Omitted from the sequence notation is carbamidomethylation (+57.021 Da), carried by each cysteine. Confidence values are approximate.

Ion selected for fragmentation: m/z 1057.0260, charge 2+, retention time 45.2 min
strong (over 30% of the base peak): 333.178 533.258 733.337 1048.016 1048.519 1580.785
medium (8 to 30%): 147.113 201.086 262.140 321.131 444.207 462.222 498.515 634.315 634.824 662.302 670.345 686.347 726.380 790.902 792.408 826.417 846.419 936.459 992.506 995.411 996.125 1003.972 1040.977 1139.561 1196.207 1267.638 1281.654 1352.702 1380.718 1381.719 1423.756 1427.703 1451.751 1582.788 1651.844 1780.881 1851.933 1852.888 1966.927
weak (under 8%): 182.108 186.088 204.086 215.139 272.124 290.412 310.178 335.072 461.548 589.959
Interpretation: ELSAERPLNEQIAEAEADK (99%)
PTMs: none
Chemical formula: C88H145N25O35
Monoisotopic mass: 2112.0335 Da
Explained intensity: 81%
Backbone bonds with an ion: 12 of 18
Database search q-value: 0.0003
Source protein: Secretogranin-3 (Scg3, P47867)
Location: 38-56
Organism: Mus musculus
Precursor neutral mass: 2112.037 Da
Residues the ladder does not order: L2-E5, P7-E10
Fragment assignments:
| m/z | ion |
|---|---|
| 1048.519 | prec-NH3++ |
| 1048.016 | prec-H2O++ |
| 533.258 | y5 |
| 333.178 | y3 |
| 1580.785 | b14 |
| 733.337 | y7 |
| 1451.751 | b13 |
| 1780.881 | b16 |
| 462.222 | y4 |
| 262.140 | y2 |
| 686.347 | b6 |
| 1381.719 | b12 isotope |
| 1380.718 | b12 |
| 147.113 | y1 |
| 662.302 | y6 |
| 1651.844 | b15 |
| 1427.703 | y13 |
| 1267.638 | b11 |
| 1966.927 | b18 |
| 1852.888 | y17-H2O |
| 792.408 | y14++ |
| 726.380 | b13++ |
| 1139.561 | b10 |
| 634.315 | b11++ |
| 992.506 | y18++ |
| 826.417 | b15++ |
| 1851.933 | b17 |
| 201.086 | internal-AE |
| 444.207 | y4-H2O |
| 1423.756 | a13 |
| 846.419 | y8 |
| 790.902 | b14++ |
| 215.139 | a2 |
| 272.124 | internal-AEA |

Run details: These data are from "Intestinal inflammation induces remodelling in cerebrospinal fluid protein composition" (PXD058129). Organism of origin: Mus musculus. The sample: material: cerebrospinal fluid; extract: ENRICH-iST bead enrichment. Cleaved with trypsin. Data acquired on Q Exactive.